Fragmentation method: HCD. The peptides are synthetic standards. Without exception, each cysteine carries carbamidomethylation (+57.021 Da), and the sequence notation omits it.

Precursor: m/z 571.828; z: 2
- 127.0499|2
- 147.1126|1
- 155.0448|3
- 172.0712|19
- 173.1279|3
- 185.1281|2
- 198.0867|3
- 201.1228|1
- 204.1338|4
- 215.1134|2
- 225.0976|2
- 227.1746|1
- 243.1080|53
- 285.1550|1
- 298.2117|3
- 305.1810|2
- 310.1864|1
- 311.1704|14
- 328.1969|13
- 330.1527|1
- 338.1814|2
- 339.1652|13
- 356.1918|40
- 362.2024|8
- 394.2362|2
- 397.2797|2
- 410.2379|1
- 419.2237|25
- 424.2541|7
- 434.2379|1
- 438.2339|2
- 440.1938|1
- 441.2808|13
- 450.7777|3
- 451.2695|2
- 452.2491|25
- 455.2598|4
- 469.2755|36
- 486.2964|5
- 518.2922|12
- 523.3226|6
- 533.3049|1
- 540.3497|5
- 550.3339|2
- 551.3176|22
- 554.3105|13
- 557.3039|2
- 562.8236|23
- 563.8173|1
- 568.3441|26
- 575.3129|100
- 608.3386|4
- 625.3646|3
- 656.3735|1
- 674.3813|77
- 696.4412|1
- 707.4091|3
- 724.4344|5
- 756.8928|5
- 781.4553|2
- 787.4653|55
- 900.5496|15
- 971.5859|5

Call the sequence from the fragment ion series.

Charge 2+ and m/z 571.828 put the neutral mass of the precursor at 1141.641 Da.

Reading the y ions from the C-terminus, with water plus a proton (19.018) as the start:
y1 147.1126: +128.0948 = K
y2 204.1338: +57.0212 = G
y3 305.1810: +101.0472 = T
y4 362.2024: +57.0214 = G
y5 419.2237: +57.0213 = G
y6 518.2922: +99.0685 = V
y7 575.3129: +57.0207 = G
y8 674.3813: +99.0684 = V
y9 787.4653: +113.0840 = L/I
y10 900.5496: +113.0843 = L/I
y11 971.5859: +71.0363 = A
Difference between MH+ and the last y ion: 171.06 = a gap that fits G + N (order open)

From the N-terminus, the b series, with one proton (1.007) as its origin:
b2 172.0712: +171.0639 = a gap that fits G + N (order open)
b3 243.1080: +71.0368 = A
b4 356.1918: +113.0838 = L/I
b5 469.2755: +113.0837 = L/I
b6 568.3441: +99.0686 = V
b7 625.3646: +57.0205 = G
b8 724.4344: +99.0698 = V
b9 781.4553: +57.0209 = G

From these steps alone: (171.0639 Da)ALLVGVGGTGK. I and L are not distinguished.

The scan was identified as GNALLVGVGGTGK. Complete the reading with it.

171.0639 Da is GN, whose residues add up to 171.064.
The peptide's calculated mass is 1141.646 Da.

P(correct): 99%
Fragment ions: 147.1126 = y1, 204.1338 = y2, 305.1810 = y3, 362.2024 = y4, 419.2237 = y5, 518.2922 = y6, 575.3129 = y7, 674.3813 = y8, 787.4653 = y9, 394.2362 = y9(2+), 900.5496 = y10, 450.7777 = y10(2+), 971.5859 = y11, 486.2964 = y11(2+), 172.0712 = b2, 243.1080 = b3, 356.1918 = b4, 469.2755 = b5, 568.3441 = b6, 625.3646 = b7, 724.4344 = b8, 781.4553 = b9, 557.3039 = y7-H2O, 656.3735 = y8-H2O, 155.0448 = b2-NH3, 225.0976 = b3-H2O, 338.1814 = b4-H2O, 339.1652 = b4-NH3, 451.2695 = b5-H2O, 452.2491 = b5-NH3, 550.3339 = b6-H2O, 551.3176 = b6-NH3, 608.3386 = b7-NH3, 707.4091 = b8-NH3, 215.1134 = a3, 328.1969 = a4, 441.2808 = a5, 540.3497 = a6, 696.4412 = a8, 562.8236 = prec-H2O(2+), 185.1281 = AL internal, 227.1746 = LL internal, 298.2117 = ALL internal, 397.2797 = ALLV internal